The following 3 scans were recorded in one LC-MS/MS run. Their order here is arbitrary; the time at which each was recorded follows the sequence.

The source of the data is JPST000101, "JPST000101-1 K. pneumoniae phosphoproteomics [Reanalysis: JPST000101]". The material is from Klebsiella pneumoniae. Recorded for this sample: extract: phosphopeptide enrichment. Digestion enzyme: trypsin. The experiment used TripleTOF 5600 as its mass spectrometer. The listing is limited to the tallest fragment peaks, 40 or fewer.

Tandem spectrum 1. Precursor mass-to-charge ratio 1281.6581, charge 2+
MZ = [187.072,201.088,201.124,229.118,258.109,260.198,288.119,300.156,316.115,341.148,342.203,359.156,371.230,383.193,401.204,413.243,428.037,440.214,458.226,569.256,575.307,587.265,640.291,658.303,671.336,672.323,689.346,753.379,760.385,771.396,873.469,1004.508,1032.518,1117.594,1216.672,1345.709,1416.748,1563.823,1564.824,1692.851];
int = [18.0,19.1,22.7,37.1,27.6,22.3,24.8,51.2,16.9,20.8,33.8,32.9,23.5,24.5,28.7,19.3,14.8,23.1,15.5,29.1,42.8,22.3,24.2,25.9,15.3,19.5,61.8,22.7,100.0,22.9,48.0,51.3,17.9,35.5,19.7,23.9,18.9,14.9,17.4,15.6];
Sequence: LDIATGEAVEFAEVLMIANGEEIK
Assignment confidence: almost certain, 99%
Matched peaks: 260.198 -> y2 +IK | 575.307 -> y5 +GEE | 689.346 -> y6 +N | 760.385 -> y7 +A | 873.469 -> y8 +I | 1004.508 -> y9 +M | 1117.594 -> y10 +L | 1216.672 -> y11 +V | 1345.709 -> y12 +E | 1416.748 -> y13 +A | 1563.823 -> y14 +F | 1692.851 -> y15 +E | 229.118 -> b2 +LD | 342.203 -> b3 +I | 413.243 -> b4 +A | 771.396 -> b8 | 371.230 -> y3-H2O | 671.336 -> y6-H2O | 672.323 -> y6-NH3 | 753.379 -> b8-H2O | 201.124 -> a2 | 187.072 -> internal GE | 201.088 -> internal EA | 258.109 -> internal GEA | 288.119 -> internal TGE | 300.156 -> internal DIA | 316.115 -> internal GEE | 359.156 -> internal ATGE | 401.204 -> internal DIAT | 1564.824 -> y14+i
RT: 82.6 min

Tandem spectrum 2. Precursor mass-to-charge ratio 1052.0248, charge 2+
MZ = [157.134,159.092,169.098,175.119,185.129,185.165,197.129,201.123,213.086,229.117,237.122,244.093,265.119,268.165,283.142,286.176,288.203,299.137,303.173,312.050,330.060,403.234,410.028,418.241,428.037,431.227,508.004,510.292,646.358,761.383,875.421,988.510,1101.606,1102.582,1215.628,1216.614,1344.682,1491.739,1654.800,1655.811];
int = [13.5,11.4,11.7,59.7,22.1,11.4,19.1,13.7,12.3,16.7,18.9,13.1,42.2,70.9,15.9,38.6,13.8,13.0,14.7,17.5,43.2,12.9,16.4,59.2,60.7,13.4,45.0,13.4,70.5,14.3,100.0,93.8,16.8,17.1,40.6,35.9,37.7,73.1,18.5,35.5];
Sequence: ALTYYFENLINDVESGVR
Assignment confidence: almost certain, 99%
Matched peaks: 175.119 -> y1 +R | 418.241 -> y4 +SGV | 646.358 -> y6 +VE | 761.383 -> y7 +D | 875.421 -> y8 +N | 988.510 -> y9 +I | 1101.606 -> y10 +L | 1215.628 -> y11 +N | 1344.682 -> y12 +E | 1491.739 -> y13 +F | 1654.800 -> y14 +Y | 185.129 -> b2 +AL | 286.176 -> b3 +T | 268.165 -> b3-H2O | 431.227 -> b4-H2O | 157.134 -> a2 | 201.123 -> internal VE-CO | 229.117 -> internal VE | 237.122 -> internal TY-CO | 244.093 -> internal EN | 265.119 -> internal TY | 1655.811 -> y14+i
RT: 82.2 min

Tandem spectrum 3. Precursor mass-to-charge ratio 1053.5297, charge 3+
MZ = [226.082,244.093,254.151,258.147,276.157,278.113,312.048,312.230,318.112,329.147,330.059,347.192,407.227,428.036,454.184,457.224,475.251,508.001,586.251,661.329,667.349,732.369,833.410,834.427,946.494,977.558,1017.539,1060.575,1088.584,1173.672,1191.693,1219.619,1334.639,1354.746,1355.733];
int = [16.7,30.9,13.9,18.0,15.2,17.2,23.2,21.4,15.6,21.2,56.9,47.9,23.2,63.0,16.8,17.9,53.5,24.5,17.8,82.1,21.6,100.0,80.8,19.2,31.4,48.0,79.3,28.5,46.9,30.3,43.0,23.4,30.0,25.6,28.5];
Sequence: IVVIQDHTATLYNEGGIDMAALTAWQAEK
Assignment confidence: almost certain, 99%
Matched peaks: 276.157 -> y2 +EK | 347.192 -> y3 +A | 475.251 -> y4 +Q | 661.329 -> y5 +W | 732.369 -> y6 +A | 833.410 -> y7 +T | 946.494 -> y8 +L | 1017.539 -> y9 +A | 1088.584 -> y10 +A | 1219.619 -> y11 +M | 1334.639 -> y12 +D | 312.230 -> b3 +IVV | 977.558 -> b9 | 1191.693 -> b11 +TL | 1354.746 -> b12 +Y | 258.147 -> y2-H2O | 1060.575 -> b10-H2O | 1173.672 -> b11-H2O | 244.093 -> internal QD | 278.113 -> internal YN | 318.112 -> internal DMA | 329.147 -> internal QAE | 457.224 -> internal AWQA
RT: 67.7 min